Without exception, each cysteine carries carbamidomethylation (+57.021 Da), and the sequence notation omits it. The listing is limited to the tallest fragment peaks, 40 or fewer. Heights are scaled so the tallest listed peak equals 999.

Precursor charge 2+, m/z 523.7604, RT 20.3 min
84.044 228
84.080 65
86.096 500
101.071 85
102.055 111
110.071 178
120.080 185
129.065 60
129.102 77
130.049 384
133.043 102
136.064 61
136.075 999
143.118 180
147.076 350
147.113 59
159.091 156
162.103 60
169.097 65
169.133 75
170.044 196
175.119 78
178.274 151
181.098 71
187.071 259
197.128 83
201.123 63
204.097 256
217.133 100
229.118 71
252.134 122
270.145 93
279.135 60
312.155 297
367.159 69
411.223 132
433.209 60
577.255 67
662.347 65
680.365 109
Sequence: VPVDPATYGQ (prob. 99%)
Calculated mass: 1045.5080 Da
Mass error: -1.7 ppm
Share of listed intensity explained: 59%
Bonds covered: 5 of 9
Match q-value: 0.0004
Measured neutral mass: 1045.506 Da
Peptide ends: one end was not made by the enzyme
Explained peaks:
84.04	Q-NH3 immonium
101.07	Q immonium
129.07	y1-H2O
130.05	y1-NH3
136.08	Y immonium
147.08	y1
169.10	int PA
169.13	a2
187.07	y2-NH3
197.13	b2
204.10	y2
252.13	int PAT-H2O
270.15	int PAT
312.16	int PVD
367.16	y3
411.22	b4
433.21	int PATY
662.35	b7-H2O
680.37	b7

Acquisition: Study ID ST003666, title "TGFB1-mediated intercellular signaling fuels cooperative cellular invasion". Sample species: Homo sapiens. Recorded for this sample: material: conditioned medium; strain: leader subpopulation. Digestion enzyme: trypsin. Spectra were recorded on Thermo Orbitrap Fusion Lumos Tribrid using HCD fragmentation.